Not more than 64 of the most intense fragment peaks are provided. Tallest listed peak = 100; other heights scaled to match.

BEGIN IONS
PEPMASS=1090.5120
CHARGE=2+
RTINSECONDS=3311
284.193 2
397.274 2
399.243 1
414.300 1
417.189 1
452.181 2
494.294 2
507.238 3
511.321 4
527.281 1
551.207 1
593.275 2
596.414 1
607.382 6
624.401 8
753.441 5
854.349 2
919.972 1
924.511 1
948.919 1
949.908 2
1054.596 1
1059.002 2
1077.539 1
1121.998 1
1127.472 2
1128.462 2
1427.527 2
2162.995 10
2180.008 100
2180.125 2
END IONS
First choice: GIIINLENGELC(+57.02)M(+15.99)NSAQC(+57.02)K (0.99)
Monoisotopic mass: 2179.0072 Da
Mass error: +1.0 ppm
Bonds covered: 9 of 18
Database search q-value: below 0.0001
Organism: Homo sapiens
Precursor neutral mass: 2179.009 Da
Order not shown by the fragments: G1-I3, N8-G9, L11-C12, M13-N14, S15-K19
Fragment ions: 284.193 is b3, 397.274 is b4, 417.189 is y3-H2O, 494.294 is b5-NH3, 511.321 is b5, 593.275 is y5, 596.414 is a6, 607.382 is b6-NH3, 624.401 is b6, 753.441 is b7, 854.349 is y7, 924.511 is b9, 948.919 is y16++, 1127.472 is y9, 2180.008 is p

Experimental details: The protease used was trypsin.